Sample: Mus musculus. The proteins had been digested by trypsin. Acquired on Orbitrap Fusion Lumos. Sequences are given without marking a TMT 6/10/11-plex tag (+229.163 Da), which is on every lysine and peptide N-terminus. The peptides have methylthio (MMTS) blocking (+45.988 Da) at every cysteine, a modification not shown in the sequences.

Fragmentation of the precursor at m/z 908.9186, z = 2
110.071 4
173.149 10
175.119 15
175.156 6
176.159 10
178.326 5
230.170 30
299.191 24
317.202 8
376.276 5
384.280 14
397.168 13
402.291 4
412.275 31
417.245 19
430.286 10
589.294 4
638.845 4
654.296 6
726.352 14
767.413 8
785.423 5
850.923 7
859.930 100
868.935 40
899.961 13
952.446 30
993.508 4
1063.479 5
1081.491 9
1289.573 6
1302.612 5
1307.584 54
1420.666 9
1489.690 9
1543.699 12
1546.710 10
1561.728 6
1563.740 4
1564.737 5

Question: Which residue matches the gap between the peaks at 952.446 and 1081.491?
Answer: For a gap of 129.045, the match is glutamate (E), with residue mass 129.043.

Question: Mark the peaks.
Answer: y1 175.119, y3 417.245, y5 589.294, y6 726.352, y8 952.446, y9 1081.491, y11 1307.584, y11^2 654.296, y12 1420.666, b1 397.168, y9-18 1063.479, y11-18 1289.573, b2-98 412.275, b5-98 767.413, b7-98 993.508, b10-98 1302.612, parent-98^2 859.930, imm. H 110.071, whole tag 230.170

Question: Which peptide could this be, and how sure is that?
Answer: S(+79.97)IPEEPEHGDLER
Probability: 99%

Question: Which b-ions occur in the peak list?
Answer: b1.

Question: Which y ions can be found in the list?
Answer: y1, y3, y5, y6, y8, y9, y11 and y12.

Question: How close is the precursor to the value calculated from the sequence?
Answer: The computed m/z is 908.9194; the error is therefore -0.9 ppm.

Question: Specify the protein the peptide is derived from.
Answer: Striated muscle-specific serine/threonine-protein kinase (Speg, Q62407), residues 1177 to 1189.